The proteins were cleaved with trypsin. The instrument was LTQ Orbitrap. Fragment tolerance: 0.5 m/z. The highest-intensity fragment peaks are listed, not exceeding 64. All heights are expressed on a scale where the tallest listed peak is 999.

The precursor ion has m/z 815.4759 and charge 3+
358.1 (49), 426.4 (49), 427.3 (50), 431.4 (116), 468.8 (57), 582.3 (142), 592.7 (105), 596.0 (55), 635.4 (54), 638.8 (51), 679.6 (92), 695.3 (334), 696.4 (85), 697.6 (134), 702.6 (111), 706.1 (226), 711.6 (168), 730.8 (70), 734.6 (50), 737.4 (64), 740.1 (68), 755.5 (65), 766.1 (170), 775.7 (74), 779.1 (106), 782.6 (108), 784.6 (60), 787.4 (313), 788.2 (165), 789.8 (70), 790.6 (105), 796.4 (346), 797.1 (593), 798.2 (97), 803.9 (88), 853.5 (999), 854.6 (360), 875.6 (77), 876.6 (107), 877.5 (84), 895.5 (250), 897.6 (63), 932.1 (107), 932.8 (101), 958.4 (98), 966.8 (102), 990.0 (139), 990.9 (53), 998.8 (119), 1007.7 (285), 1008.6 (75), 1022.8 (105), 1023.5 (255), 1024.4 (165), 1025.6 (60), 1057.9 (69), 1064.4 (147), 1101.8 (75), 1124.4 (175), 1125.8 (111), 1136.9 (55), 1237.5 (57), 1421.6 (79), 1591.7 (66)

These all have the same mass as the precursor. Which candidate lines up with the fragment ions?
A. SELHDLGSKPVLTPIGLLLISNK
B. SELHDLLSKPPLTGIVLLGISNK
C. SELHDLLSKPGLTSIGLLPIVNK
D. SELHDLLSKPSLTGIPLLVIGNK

D, which is SELHDLLSKPSLTGIPLLVIGNK.

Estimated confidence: 0.99
Peak labels: 427.3 y8++, 431.4 y4+, 582.3 b5+, 695.3 b6+, 696.4 b6+ isotope, 702.6 b13-H2O++ or y14-H2O++, 706.1 y20+++, 711.6 y14++ or b13++, 730.8 b14-H2O++, 740.1 b14++, 775.7 y15++, 787.4 b15-H2O++, 796.4 b15++, 853.5 y8+, 854.6 y8+ isotope, 875.6 y17++, 895.5 b8+, 932.1 y18++, 958.4 b18++, 966.8 y9+, 990.0 y19++, 998.8 b19-H2O++, 1007.7 b19++, 1023.5 b9+ or y10+, 1064.4 b20++, 1591.7 b15+